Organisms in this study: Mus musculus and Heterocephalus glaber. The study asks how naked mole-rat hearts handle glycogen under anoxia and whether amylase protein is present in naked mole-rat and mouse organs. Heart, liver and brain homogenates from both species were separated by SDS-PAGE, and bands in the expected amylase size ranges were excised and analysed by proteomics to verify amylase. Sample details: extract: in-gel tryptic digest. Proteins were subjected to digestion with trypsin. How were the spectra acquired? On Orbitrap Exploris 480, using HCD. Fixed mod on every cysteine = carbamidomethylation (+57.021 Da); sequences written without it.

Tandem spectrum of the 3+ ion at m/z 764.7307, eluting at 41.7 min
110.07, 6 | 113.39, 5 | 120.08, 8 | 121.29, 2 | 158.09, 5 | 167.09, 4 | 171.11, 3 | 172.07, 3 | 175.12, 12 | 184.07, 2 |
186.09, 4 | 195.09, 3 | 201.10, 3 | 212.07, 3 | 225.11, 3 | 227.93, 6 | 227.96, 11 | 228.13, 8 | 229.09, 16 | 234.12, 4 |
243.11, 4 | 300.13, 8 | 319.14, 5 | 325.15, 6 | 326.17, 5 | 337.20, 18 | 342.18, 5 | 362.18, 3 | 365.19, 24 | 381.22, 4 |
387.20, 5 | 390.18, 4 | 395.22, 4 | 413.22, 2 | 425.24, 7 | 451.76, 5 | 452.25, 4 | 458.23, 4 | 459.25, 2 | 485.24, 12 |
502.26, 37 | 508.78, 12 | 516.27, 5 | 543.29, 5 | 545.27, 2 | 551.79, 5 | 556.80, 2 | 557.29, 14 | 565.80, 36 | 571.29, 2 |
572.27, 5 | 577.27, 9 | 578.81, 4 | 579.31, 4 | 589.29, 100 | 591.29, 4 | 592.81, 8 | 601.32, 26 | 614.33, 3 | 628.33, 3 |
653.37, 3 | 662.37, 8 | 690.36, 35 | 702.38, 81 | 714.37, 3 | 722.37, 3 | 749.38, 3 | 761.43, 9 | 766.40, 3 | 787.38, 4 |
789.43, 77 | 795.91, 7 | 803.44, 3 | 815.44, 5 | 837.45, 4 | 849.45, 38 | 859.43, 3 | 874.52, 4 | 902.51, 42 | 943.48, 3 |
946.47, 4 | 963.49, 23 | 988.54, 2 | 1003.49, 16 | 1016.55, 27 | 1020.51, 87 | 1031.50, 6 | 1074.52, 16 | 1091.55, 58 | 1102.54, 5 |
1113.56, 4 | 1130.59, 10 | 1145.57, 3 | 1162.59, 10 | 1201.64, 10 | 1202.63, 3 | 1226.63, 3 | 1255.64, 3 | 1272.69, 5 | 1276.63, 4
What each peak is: 175.12 (y1) | 502.26 (y4) | 589.29 (y5) | 702.38 (y6) | 849.45 (y7) | 963.49 (y8) | 1020.51 (y9) | 1091.55 (y10) | 1162.59 (y11) | 1276.63 (y12) | 171.11 (b2) | 228.13 (b3) | 365.19 (b4) | 577.27 (b6) | 690.36 (b7) | 789.43 (b8) | 395.22 (b8++) | 902.51 (b9) | 451.76 (b9++) | 1016.55 (b10) | 508.78 (b10++) | 1130.59 (b11) | 565.80 (b11++) | 1201.64 (b12) | 601.32 (b12++) | 722.37 (b15++) | 795.91 (b16++) | 158.09 (y1-NH3) | 485.24 (y4-NH3) | 571.29 (y5-H2O) | 572.27 (y5-NH3) | 946.47 (y8-NH3) | 1003.49 (y9-NH3) | 1074.52 (y10-NH3) | 1145.57 (y11-NH3) | 1113.56 (b11-NH3) | 556.80 (b11-H2O++) | 557.29 (b11-NH3++) | 592.81 (b12-NH3++) | 1255.64 (b13-NH3) | 628.33 (b13-NH3++) | 337.20 (a4) | 662.37 (a7) | 761.43 (a8) | 874.52 (a9) | 167.09 (internal-GH-CO) | 172.07 (internal-GN) | 186.09 (internal-NA) | 195.09 (internal-GH) | 201.10 (internal-NN-CO) | 229.09 (internal-NN) | 243.11 (internal-AGN) | 300.13 (internal-NNA) | 319.14 (internal-GNF) | 326.17 (internal-PDI) | 342.18 (internal-INN) | 390.18 (internal-AGNF) | 413.22 (internal-INNA) | 425.24 (internal-PDIV) | 110.07 (imm. H) | 120.08 (imm. F)
Candidates, best first: {"VAGHPDIVINNAAGNFISPTER": 0.99}
Mods: none; Chemical formula: C100H158N30O32; Mass error: +1.9 ppm; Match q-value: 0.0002; Observed mass: 2291.170 Da